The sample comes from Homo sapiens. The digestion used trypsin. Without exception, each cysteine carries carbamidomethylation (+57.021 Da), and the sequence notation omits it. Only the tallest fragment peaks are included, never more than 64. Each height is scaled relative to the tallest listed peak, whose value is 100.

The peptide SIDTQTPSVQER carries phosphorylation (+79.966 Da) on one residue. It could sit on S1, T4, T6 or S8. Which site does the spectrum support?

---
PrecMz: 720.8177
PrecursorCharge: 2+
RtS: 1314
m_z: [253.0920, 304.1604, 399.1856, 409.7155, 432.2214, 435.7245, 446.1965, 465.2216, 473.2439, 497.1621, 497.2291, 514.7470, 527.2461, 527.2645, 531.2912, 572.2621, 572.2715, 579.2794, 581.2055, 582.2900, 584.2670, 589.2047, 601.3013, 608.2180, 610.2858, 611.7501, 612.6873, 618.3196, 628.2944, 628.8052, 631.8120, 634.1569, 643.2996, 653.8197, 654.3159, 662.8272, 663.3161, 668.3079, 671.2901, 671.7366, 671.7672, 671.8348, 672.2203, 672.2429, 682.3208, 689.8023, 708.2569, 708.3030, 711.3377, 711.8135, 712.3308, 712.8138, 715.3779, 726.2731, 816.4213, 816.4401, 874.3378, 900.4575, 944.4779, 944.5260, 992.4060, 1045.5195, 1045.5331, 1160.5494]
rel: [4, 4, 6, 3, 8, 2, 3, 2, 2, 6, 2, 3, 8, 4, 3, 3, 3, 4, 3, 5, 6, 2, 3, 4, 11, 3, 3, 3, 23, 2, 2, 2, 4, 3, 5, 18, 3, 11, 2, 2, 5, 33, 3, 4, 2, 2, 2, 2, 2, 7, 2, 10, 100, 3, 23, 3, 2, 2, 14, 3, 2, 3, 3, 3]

The answer is S1, corresponding to S(+79.97)IDTQTPSVQER. Evidence: y9 at 1045.5331 and y10 at 1160.5494. Fits S1. Does not fit T4. The modification must be on S1, not on T6, to fit b4 at 497.1621, y7 at 816.4213 and y8 at 944.4779. The observation of y6 at 715.3779, y7 at 816.4213 and y8 at 944.4779 is consistent with S1 and inconsistent with S8.

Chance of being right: 90%
Peaks accounted for:
* 304.16 = y2
* 432.22 = y3
* 531.29 = y4
* 618.32 = y5
* 715.38 = y6
* 816.42 = y7
* 944.48 = y8
* 1045.53 = y9
* 1160.55 = y10
* 497.16 = b4
* 726.27 = b6
* 601.30 = y5-NH3
* 514.75 = y9-NH3²⁺
* 572.27 = y10-NH3²⁺
* 628.81 = y11-NH3²⁺
* 399.19 = b4-H3PO4
* 527.25 = b5-H3PO4
* 628.29 = b6-H3PO4
* 708.26 = b6-H2O
* 992.41 = b9-NH3
* 253.09 = a2
* 671.83 = precursor-H3PO4²⁺
* 711.81 = precursor-H2O²⁺